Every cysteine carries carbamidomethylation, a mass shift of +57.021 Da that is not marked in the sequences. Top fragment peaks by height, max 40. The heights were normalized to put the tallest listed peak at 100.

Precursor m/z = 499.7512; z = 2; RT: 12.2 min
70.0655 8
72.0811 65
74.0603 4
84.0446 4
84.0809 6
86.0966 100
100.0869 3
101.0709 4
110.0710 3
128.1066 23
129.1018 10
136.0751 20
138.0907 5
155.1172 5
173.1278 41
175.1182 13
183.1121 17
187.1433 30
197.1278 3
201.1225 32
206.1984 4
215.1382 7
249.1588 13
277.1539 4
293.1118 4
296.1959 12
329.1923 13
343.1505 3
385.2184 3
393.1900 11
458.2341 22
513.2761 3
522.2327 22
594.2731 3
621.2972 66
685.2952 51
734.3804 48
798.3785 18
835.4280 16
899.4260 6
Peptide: VTIYEAM[+15.9949]R
Est. probability: 99%
Lower-ranked matches: nothing close
PTMs: oxidation on M7; Calculated monoisotopic mass: 997.4903 Da; Error: -2.4 ppm; Explained intensity: 89%; Protein: Plectin (Plec, Q9QXS1); Protein positions: 3513-3520; Organism: Mus musculus; Measured neutral mass: 997.488 Da
Peaks accounted for:
mz,ion
72.0811,imm(V)
74.0603,imm(T)
84.0446,imm(E-H2O)
86.0966,imm(L/I)
136.0751,imm(Y)
173.1278,a2
175.1182,y1
183.1121,b2-H2O
187.1433,internal TI-CO
197.1278,internal TI-H2O
201.1225,b2
215.1382,internal TI
249.1588,internal IY-CO
277.1539,internal IY
293.1118,internal YE
296.1959,b3-H2O
329.1923,y3-CH4SO
343.1505,y5^2
393.1900,y3
458.2341,y4-CH4SO
522.2327,y4
621.2972,y5-CH4SO
685.2952,y5
734.3804,y6-CH4SO
798.3785,y6
835.4280,y7-CH4SO
899.4260,y7

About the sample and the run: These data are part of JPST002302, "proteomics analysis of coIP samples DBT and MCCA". The analysed material came from Mus musculus. Experimental condition: genotype: wild type; treatment: anti-MCCA antibody pull-down. The peptides come from proteins digested with trypsin. The fragmentation method was HCD, and the measurements were made on Q Exactive.